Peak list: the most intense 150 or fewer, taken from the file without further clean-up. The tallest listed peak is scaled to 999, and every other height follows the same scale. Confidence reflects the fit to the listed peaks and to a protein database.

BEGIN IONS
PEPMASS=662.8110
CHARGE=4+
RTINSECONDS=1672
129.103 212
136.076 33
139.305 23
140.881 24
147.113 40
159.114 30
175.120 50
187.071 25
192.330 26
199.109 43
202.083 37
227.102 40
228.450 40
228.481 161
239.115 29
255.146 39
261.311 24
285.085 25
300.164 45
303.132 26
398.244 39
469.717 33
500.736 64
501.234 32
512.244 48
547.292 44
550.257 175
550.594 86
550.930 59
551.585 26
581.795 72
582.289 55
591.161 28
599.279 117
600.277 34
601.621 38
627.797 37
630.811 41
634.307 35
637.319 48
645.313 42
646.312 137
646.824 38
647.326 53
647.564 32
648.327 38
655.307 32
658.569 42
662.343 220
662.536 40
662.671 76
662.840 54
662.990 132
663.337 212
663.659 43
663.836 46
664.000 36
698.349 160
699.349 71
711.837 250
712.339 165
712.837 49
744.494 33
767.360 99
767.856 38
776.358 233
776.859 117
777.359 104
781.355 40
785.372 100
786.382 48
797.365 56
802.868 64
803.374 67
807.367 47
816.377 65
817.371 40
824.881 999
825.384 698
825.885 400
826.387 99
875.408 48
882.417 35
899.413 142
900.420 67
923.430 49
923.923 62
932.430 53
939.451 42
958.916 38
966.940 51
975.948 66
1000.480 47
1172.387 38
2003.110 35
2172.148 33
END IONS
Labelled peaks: 175.120 -> y1; 547.292 -> y5; 581.795 -> y10++; 646.312 -> y11++; 711.837 -> y12++; 776.358 -> y13++; 824.881 -> y14++; 550.257 -> y14+++; 875.408 -> y15++; 932.430 -> y16++; 975.948 -> y17++; 300.164 -> b3; 512.244 -> b5; 599.279 -> b6; 698.349 -> b7; 785.372 -> b8; 899.413 -> b9; 1000.480 -> b10; 500.736 -> b10++; 255.146 -> y2-NH3; 637.319 -> y11-H2O++; 816.377 -> y14-NH3++; 923.430 -> y16-H2O++; 923.923 -> y16-NH3++; 966.940 -> y17-H2O++; 767.360 -> b8-H2O; 199.109 -> int. TP; 202.083 -> int. SN; 227.102 -> int. PE; 303.132 -> int. SNT; 501.234 -> b10++ isotope; 550.594 -> y14+++ isotope; 550.930 -> y14+++ 2nd isotope; 600.277 -> b6 isotope; 699.349 -> b7 isotope; 712.339 -> y12++ isotope; 712.837 -> y12++ 2nd isotope; 776.859 -> y13++ isotope; 777.359 -> y13++ 2nd isotope; 786.382 -> b8 isotope; 825.384 -> y14++ isotope; 825.885 -> y14++ 2nd isotope; 826.387 -> y14++ 3rd isotope; 900.420 -> b9 isotope
Proposed peptides:
1) KGNPDSVSNTPEMEQRETTSSTPR 99%
Modifications: none | Theoretical neutral mass: 2647.2144 Da | Explained intensity: 66% | Bonds covered: 13 of 23 | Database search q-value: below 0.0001 | Protein: Nuclear valosin-containing protein-like (NVL, O15381) | Organism: Homo sapiens | Neutral mass: 2647.215 Da | Stretches of unproven order: K1-N3, P4-D5, Q15-T19, S20-P23

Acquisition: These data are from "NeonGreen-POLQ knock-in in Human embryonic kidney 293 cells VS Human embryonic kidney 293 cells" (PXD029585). The sample originates from Homo sapiens. Enzyme: trypsin. MS2 spectra: HCD, acquired on Orbitrap Exploris 480.